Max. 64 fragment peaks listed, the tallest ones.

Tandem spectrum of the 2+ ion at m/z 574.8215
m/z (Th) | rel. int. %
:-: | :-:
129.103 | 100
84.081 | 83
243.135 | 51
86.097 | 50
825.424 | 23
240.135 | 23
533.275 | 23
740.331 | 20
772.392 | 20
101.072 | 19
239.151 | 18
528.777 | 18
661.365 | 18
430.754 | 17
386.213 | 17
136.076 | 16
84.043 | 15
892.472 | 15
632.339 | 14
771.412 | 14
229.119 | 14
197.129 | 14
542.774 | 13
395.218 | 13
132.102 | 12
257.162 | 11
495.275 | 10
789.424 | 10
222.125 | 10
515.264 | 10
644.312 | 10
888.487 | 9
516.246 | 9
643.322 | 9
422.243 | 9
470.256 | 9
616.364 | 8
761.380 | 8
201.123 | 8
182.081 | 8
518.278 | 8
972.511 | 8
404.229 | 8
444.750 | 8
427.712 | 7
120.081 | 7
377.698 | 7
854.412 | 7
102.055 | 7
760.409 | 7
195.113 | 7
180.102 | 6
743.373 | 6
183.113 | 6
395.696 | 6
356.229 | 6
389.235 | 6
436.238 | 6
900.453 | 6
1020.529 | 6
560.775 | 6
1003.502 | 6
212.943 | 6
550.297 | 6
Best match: KQFEKQVEL (0.99)
Calculated mass: 1147.6237 Da
Mass error: +4.1 ppm
Backbone bonds with an ion: 8 of 8
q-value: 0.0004
Protein match: Cytoplasmic dynein 1 heavy chain 1 (DYNC1H1, Q14204)
Protein positions: 1181-1189
What each peak is: 84.081 -> K-NH3 immonium, 243.135 -> y2-H2O, 86.097 -> L/I immonium, 240.135 -> b2-NH3, 533.275 -> b4, 772.392 -> b6-NH3, 101.072 -> Q immonium, 239.151 -> b2-H2O, 661.365 -> b5, 386.213 -> b3-H2O, 84.043 -> E-H2O immonium, 892.472 -> y7, 771.412 -> b6-H2O, 229.119 -> internal VE, 395.218 -> b6++, 132.102 -> y1, 257.162 -> b2, 789.424 -> b6, 515.264 -> b4-H2O, 888.487 -> b7, 516.246 -> b4-NH3, 470.256 -> y4-H2O, 616.364 -> y5, 201.123 -> internal VE-CO, 404.229 -> b3, 444.750 -> b7++, 120.081 -> F immonium, 102.055 -> E immonium, 356.229 -> internal KQV, 436.238 -> b7-NH3++, 1020.529 -> y8, 1003.502 -> y8-NH3

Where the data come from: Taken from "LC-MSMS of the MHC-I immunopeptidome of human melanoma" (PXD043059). Derived from Homo sapiens. Sample details: extract: MHC class I immunoprecipitated peptides. No protease was added before measurement. Instrument used: orbitrap.